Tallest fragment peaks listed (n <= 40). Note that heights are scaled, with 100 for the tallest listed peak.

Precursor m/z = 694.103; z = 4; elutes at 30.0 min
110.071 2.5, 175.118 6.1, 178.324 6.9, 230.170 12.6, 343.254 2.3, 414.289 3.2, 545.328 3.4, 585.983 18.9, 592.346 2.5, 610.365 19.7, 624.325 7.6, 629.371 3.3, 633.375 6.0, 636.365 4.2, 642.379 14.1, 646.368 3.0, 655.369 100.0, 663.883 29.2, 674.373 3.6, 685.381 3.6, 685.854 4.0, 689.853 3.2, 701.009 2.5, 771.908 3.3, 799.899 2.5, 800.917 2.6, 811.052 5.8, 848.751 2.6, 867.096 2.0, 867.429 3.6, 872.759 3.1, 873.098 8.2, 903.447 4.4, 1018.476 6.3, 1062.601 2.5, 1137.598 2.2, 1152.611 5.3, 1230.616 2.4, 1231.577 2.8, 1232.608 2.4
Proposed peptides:
1. [TMT6plex]-IAMENDDGRTEEEK[TMT6plex]HSAVQR | 90%
Formula: C108[13C]8H191N33[15N]2O41S | Theoretical neutral mass: 2772.3866 Da | Bonds covered: 9 of 19 | Measured neutral mass: 2772.383 Da
Annotated peaks:
110.071 2.5 (immonium H), 175.118 6.1 (y1), 178.324 6.9 (?), 230.170 12.6 (whole tag), 343.254 2.3 (b1), 414.289 3.2 (b2), 545.328 3.4 (b3), 585.983 18.9 (y13+++), 592.346 2.5 (y8++), 610.365 19.7 (?), 624.325 7.6 (y14+++), 629.371 3.3 (?), 633.375 6.0 (?), 636.365 4.2 (?), 642.379 14.1 (?), 646.368 3.0 (?), 655.369 100.0 (?), 663.883 29.2 (?), 674.373 3.6 (b4), 685.381 3.6 (?), 685.854 4.0 (?), 689.853 3.2 (precursor-NH3++++), 701.009 2.5 (?), 771.908 3.3 (y11++), 799.899 2.5 (?), 800.917 2.6 (?), 811.052 5.8 (y19+++), 848.751 2.6 (?), 867.096 2.0 (b19+++), 867.429 3.6 (b19+++ isotope), 872.759 3.1 (?), 873.098 8.2 (?), 903.447 4.4 (b6), 1018.476 6.3 (b7), 1062.601 2.5 (?), 1137.598 2.2 (?), 1152.611 5.3 (?), 1230.616 2.4 (?), 1231.577 2.8 (b9), 1232.608 2.4 (?)

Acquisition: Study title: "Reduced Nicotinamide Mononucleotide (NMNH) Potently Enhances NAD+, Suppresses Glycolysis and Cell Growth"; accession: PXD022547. Biological source: Homo sapiens. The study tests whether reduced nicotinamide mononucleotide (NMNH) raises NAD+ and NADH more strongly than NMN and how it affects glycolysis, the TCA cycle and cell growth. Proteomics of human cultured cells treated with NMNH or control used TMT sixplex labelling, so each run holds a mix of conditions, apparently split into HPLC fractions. Recorded for this sample: material: cultured cells. The protease here was trypsin. MS/MS on Orbitrap Fusion Lumos, fragmentation by HCD.